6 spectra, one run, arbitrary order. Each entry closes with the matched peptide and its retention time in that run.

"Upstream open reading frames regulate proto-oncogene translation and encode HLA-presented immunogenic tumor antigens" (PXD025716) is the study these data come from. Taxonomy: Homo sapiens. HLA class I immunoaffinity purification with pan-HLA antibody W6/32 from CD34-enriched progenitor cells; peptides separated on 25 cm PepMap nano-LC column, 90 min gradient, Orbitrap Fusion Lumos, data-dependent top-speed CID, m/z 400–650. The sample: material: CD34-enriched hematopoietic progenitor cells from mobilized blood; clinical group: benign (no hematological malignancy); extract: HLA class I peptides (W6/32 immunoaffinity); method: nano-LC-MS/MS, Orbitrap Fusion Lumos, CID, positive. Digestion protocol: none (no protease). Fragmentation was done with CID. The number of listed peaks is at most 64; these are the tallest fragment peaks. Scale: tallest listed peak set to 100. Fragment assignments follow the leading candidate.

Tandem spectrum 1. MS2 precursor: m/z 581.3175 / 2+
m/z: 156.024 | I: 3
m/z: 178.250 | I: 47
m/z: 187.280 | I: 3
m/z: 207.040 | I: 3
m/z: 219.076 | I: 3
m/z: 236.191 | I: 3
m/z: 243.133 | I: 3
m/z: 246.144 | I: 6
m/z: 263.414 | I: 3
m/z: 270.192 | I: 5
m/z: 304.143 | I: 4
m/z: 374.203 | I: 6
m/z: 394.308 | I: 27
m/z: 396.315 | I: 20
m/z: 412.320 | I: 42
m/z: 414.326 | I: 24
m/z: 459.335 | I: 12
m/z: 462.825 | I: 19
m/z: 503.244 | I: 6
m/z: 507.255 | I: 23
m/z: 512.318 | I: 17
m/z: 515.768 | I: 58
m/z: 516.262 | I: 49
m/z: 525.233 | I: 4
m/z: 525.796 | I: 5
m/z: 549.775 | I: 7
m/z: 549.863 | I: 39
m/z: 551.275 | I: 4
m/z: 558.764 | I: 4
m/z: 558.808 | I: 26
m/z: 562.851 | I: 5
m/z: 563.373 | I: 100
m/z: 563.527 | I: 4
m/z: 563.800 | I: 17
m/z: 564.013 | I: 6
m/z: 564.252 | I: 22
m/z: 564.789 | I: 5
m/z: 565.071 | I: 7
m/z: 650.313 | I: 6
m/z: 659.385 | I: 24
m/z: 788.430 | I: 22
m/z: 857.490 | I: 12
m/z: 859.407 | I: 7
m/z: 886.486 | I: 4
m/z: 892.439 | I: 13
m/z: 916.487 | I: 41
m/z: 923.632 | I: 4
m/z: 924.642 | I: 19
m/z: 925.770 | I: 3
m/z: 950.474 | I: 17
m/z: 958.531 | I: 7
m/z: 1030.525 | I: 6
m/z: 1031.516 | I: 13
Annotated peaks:
246.144 → y2 +NL
374.203 → y3 +Q
503.244 → y4 +E
650.313 → y5 +F
892.439 → y7 +IE
270.192 → b2 +LR
512.318 → b4 +IE
659.385 → b5 +F
788.430 → b6 +E
916.487 → b7 +Q
1030.525 → b8 +N
515.768 → b8++
1031.516 → y8-NH3
516.262 → y8-NH3++
507.255 → b8-NH3++
First choice: LRIEFEQNL (confidence 99%)
Recorded at 66.1 min

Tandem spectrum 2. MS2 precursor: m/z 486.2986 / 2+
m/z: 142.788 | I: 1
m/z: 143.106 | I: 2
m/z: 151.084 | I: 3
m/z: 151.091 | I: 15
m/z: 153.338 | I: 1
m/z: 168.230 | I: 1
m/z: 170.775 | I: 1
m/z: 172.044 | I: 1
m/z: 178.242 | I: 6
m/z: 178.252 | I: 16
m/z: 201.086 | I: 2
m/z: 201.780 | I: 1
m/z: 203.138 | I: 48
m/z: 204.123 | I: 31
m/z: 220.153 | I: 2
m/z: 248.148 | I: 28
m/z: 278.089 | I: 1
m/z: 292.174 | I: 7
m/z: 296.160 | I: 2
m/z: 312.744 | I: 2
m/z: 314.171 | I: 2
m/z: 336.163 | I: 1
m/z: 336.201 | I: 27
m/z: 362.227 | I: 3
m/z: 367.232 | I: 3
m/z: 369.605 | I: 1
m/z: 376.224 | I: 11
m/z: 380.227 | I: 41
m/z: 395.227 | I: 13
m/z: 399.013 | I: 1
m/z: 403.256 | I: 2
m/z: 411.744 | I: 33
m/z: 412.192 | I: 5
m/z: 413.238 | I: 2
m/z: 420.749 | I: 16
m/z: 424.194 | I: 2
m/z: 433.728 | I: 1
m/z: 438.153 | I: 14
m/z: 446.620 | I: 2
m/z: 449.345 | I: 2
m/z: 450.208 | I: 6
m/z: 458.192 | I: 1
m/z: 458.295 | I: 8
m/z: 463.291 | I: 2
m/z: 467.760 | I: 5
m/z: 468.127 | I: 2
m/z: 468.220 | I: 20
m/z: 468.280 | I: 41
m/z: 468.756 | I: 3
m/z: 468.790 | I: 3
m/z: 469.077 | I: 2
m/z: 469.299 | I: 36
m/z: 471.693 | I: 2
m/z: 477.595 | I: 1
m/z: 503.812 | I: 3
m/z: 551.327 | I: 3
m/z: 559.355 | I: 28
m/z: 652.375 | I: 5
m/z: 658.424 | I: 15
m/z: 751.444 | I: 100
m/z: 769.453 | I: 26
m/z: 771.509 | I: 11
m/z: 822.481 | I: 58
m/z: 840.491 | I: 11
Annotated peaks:
203.138 → y2 +AL
403.256 → y4 +TV
559.355 → y5 +R
658.424 → y6 +V
771.509 → y7 +L
201.086 → b2 +EA
314.171 → b3 +L
413.238 → b4 +V
769.453 → b7 +RTV
840.491 → b8 +A
420.749 → b8++
296.160 → b3-H2O
395.227 → b4-H2O
551.327 → b5-H2O
652.375 → b6-H2O
751.444 → b7-H2O
376.224 → b7-H2O++
822.481 → b8-H2O
411.744 → b8-H2O++
First choice: EALVRTVAL (confidence 99%)
Recorded at 54.1 min

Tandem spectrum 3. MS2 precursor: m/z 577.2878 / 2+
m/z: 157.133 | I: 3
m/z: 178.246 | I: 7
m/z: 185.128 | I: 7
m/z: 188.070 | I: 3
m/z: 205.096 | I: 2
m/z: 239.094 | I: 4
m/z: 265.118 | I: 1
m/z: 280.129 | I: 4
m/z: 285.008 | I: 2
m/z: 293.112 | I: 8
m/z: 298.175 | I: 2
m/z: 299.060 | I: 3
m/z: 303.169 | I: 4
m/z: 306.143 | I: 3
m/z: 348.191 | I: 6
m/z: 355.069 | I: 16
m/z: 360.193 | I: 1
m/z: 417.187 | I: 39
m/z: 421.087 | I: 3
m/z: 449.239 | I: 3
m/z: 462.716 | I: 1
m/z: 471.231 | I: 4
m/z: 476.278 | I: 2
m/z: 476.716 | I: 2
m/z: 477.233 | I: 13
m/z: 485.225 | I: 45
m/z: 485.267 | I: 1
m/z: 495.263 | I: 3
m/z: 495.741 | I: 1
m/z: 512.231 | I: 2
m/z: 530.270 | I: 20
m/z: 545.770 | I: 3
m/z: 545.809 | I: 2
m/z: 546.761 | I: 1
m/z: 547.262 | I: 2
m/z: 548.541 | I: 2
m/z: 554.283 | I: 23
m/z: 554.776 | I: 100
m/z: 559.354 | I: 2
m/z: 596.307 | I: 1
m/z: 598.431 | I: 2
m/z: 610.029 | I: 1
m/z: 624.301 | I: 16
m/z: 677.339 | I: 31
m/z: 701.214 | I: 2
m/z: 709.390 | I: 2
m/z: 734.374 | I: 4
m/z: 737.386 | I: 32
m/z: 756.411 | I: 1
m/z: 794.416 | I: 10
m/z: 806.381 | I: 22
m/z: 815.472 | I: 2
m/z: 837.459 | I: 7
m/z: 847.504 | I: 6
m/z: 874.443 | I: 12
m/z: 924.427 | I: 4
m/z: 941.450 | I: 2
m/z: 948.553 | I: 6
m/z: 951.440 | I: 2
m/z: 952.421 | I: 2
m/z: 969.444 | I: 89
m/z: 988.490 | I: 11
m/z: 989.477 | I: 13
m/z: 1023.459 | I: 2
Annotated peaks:
280.129 → y2 +NF
417.187 → y3 +H
530.270 → y4 +I
677.339 → y5 +F
806.381 → y6 +E
969.444 → y7 +Y
485.225 → y7++
185.128 → b2 +AI
348.191 → b3 +Y
477.233 → b4 +E
624.301 → b5 +F
737.386 → b6 +I
874.443 → b7 +H
988.490 → b8 +N
951.440 → y7-H2O
952.421 → y7-NH3
476.716 → y7-NH3++
157.133 → a2
449.239 → a4
596.307 → a5
709.390 → a6
265.118 → int YE-CO
293.112 → int YE
First choice: AIYEFIHNF (confidence 99%)
Recorded at 77.8 min

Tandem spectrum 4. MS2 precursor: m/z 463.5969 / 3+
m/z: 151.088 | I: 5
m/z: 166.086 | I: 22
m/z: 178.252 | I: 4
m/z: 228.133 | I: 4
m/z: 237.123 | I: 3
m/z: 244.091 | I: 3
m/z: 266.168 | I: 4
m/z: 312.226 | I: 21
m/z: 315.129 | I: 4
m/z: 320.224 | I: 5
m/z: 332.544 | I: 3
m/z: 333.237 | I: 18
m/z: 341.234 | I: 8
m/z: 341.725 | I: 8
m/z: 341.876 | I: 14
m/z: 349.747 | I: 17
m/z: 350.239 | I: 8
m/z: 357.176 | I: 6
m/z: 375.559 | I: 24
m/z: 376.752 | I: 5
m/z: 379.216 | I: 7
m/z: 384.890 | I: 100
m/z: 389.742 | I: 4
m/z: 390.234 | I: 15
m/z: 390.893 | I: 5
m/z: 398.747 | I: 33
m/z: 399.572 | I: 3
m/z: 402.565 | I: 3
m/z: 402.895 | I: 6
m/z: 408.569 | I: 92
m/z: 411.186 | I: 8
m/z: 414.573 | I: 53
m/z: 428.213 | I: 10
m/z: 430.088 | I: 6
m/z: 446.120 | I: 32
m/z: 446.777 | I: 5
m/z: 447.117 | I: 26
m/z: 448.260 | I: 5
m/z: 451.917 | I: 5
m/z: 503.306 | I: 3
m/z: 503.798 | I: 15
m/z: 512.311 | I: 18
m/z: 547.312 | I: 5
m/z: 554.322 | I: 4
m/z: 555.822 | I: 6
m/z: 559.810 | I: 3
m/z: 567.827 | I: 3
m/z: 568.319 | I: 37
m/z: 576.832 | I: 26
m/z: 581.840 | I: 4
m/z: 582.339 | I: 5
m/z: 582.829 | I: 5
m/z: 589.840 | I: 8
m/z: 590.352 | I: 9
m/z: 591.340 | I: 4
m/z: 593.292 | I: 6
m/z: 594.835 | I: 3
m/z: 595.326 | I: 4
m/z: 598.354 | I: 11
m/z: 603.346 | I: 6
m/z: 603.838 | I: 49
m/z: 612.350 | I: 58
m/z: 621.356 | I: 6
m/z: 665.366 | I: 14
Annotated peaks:
166.086 → y1 +F
237.123 → y2 +A
593.292 → y5 +INE
341.234 → b5++
398.747 → b6++ +D
512.311 → b8++ +IN
576.832 → b9++ +E
612.350 → b10++ +A
389.742 → b6-H2O++
390.234 → b6-NH3++
446.777 → b7-NH3++
503.306 → b8-H2O++
503.798 → b8-NH3++
567.827 → b9-H2O++
568.319 → b9-NH3++
603.346 → b10-H2O++
603.838 → b10-NH3++
315.129 → int NEA
357.176 → int INE
428.213 → int INEA
First choice: RLRVRDINEAF (confidence 99%)
Recorded at 41.5 min

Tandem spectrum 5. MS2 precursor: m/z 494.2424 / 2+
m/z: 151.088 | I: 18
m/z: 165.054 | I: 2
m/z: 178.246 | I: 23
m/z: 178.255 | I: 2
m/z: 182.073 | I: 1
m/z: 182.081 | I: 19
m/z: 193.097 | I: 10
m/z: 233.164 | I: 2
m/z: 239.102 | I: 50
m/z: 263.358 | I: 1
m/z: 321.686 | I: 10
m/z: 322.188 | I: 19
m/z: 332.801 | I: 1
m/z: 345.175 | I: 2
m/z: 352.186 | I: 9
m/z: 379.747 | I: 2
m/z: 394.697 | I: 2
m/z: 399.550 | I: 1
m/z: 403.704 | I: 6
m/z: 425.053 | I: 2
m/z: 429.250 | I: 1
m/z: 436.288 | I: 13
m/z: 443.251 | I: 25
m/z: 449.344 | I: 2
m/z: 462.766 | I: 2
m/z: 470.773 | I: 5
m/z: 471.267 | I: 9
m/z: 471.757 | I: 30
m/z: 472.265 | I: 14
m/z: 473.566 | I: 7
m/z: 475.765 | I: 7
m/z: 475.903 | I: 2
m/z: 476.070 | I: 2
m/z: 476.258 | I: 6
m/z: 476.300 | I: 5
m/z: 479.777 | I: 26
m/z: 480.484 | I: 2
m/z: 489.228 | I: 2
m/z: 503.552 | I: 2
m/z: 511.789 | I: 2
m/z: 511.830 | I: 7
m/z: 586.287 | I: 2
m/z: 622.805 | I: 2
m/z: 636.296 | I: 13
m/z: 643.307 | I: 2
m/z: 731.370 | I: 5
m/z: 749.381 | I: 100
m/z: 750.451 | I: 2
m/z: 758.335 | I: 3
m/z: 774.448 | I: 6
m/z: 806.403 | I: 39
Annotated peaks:
182.081 → y1 +Y
239.102 → y2 +G
352.186 → y3 +I
586.287 → y5 +SF
643.307 → y6 +G
758.335 → y7 +D
345.175 → b3 +KTD
489.228 → b5 +GS
636.296 → b6 +F
749.381 → b7 +I
806.403 → b8 +G
403.704 → b8++
731.370 → b7-H2O
394.697 → b8-H2O++
First choice: KTDGSFIGY (confidence 99%)
Recorded at 44.6 min

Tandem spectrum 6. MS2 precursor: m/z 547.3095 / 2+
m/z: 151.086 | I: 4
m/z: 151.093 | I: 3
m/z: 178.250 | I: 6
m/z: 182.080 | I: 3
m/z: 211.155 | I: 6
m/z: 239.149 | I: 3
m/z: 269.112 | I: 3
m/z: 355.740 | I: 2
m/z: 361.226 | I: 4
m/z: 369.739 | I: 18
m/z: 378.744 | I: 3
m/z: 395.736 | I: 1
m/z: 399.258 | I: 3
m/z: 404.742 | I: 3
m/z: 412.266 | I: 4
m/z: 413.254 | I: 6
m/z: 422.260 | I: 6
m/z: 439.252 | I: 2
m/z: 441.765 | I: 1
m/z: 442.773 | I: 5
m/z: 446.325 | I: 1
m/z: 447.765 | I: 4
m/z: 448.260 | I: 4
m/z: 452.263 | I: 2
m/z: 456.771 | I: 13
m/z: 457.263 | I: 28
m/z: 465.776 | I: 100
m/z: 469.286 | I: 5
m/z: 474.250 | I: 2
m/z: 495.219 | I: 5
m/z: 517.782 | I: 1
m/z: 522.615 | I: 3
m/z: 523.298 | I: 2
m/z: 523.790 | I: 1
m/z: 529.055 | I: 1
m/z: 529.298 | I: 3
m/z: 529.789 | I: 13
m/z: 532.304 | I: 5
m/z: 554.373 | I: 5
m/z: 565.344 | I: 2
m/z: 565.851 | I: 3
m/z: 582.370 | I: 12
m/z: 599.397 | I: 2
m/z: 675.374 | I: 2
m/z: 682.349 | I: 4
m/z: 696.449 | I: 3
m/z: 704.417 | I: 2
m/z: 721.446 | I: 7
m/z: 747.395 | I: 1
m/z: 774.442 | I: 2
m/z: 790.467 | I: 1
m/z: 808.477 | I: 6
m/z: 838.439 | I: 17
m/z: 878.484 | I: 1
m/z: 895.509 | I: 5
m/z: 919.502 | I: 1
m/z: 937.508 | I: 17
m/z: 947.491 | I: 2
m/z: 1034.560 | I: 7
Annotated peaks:
182.080 → y1 +Y
269.112 → y2 +S
682.349 → y6
838.439 → y8 +GV
937.508 → y9 +V
412.266 → b4
469.286 → b5 +G
582.370 → b6 +I
369.739 → b7++ +R
413.254 → b8++ +S
456.771 → b9++ +S
495.219 → y4-NH3
919.502 → y9-H2O
239.149 → b2-NH3
452.263 → b5-NH3
565.344 → b6-NH3
721.446 → b7-NH3
361.226 → b7-NH3++
808.477 → b8-NH3
404.742 → b8-NH3++
895.509 → b9-NH3
447.765 → b9-H2O++
448.260 → b9-NH3++
554.373 → a6
First choice: RVGVGIRSSY (confidence 99%)
Recorded at 29.0 min